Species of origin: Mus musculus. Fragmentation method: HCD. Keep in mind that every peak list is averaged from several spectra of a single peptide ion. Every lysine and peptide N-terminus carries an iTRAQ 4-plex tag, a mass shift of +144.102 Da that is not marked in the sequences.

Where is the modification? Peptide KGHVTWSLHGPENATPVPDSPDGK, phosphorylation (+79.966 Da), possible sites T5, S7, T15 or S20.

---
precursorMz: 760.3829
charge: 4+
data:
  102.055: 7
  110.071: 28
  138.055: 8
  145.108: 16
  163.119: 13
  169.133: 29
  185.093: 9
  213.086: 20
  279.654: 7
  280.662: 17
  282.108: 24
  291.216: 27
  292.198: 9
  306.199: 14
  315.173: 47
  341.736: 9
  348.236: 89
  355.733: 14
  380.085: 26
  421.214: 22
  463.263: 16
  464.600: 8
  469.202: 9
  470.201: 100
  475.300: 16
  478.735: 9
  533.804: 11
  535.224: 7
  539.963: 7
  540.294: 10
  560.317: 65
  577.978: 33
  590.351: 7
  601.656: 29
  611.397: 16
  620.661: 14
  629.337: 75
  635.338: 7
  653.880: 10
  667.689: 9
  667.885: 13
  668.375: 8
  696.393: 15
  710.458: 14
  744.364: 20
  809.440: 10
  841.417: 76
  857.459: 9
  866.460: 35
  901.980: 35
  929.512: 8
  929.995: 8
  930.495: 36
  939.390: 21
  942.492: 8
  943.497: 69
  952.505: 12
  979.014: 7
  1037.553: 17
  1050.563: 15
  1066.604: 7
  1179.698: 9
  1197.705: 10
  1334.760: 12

Site assignment: S20 (KGHVTWSLHGPENATPVPDS(ph)PDGK). For y7^2+ at 470.201, y7 at 939.390 and b17^2+ at 1050.563, S20 gives a match and placement on T15 gives none. The ion evidence from y7^2+ at 470.201, b13^2+ at 866.460 and b14^2+ at 901.980 matches a modified S20 and not a modification on S7. There is a fit between y7^2+ at 470.201, b13^2+ at 866.460 and b14^2+ at 901.980 and S20, and none between y7^2+ at 470.201, b13^2+ at 866.460 and b14^2+ at 901.980 and T5.

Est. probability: 99%
Fragment matches: 102.055 (immonium E), 110.071 (immonium H), 145.108 (whole tag), 185.093 (internal PD-CO), 213.086 (internal PD), 280.662 (y4^2+), 291.216 (y1), 306.199 (b3^2+), 315.173 (y5-H3PO4^2+), 348.236 (y2), 355.733 (b4^2+), 380.085 (internal PDS(ph)), 421.214 (y7-H3PO4^2+), 463.263 (y3), 464.600 (b10^3+), 470.201 (y7^2+), 533.804 (b7-H2O^2+), 539.963 (b12^3+), 540.294 (b12^3+ isotope), 560.317 (y4), 577.978 (b13^3+), 590.351 (b8-H2O^2+), 601.656 (b14^3+), 629.337 (y5-H3PO4), 635.338 (b15^3+), 667.689 (b16^3+), 667.885 (b9^2+), 668.375 (b9^2+ isotope), 696.393 (b10^2+), 710.458 (b4), 744.364 (y6-H3PO4), 809.440 (b12^2+), 841.417 (y7-H3PO4), 857.459 (b13-H2O^2+), 866.460 (b13^2+), 901.980 (b14^2+), 939.390 (y7), 943.497 (b15-H2O^2+), 952.505 (b15^2+), 1050.563 (b17^2+), 1066.604 (b7-H2O), 1179.698 (b8-H2O), 1197.705 (b8), 1334.760 (b9)